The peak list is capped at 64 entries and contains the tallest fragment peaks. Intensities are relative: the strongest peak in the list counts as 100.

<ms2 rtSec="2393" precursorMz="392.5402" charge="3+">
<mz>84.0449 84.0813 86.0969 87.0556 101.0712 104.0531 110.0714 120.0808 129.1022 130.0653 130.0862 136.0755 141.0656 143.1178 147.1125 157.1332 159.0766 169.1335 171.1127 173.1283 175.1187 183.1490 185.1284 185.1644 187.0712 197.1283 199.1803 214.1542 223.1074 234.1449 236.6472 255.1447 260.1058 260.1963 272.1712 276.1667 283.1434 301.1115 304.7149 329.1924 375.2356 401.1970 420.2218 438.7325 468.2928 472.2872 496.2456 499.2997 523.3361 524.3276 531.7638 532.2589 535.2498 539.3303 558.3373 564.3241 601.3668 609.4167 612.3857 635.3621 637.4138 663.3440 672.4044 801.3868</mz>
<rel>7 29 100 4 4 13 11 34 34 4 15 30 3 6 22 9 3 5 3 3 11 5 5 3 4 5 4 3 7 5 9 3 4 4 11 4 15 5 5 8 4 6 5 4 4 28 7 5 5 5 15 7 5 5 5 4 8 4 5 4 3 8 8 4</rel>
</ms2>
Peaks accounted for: y1 +K at 147.1125, y2 +S at 234.1449, y3 +W at 420.2218, y4 +D at 535.2498, y5 +K at 663.3440, y7++ +NV at 438.7325, y8++ +D at 496.2456, y9++ +A at 531.7638, b2 +IA at 185.1284, y1-H2O at 129.1022, y1-NH3 at 130.0862, a2 at 157.1332, int ADN at 301.1115, imm. K-NH3 at 84.0813, imm. L/I at 86.0969, imm. N at 87.0556
Matches: {"IADNVKDWSK": "99%"}
Calculated monoisotopic mass: 1174.5982 Da
Precursor mass error: +0.5 ppm
Matched intensity: 44%
Protein's organism: Homo sapiens
Measured neutral mass: 1174.599 Da
Order not shown by the fragments: N4-V5

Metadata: The specimen is from Homo sapiens. Experimental condition: material: lung tissue; clinical group: lung adenocarcinoma tumor; method: nanoLC-MS/MS, Q Exactive Plus, data-dependent, label-free. Fragmentation technique: HCD.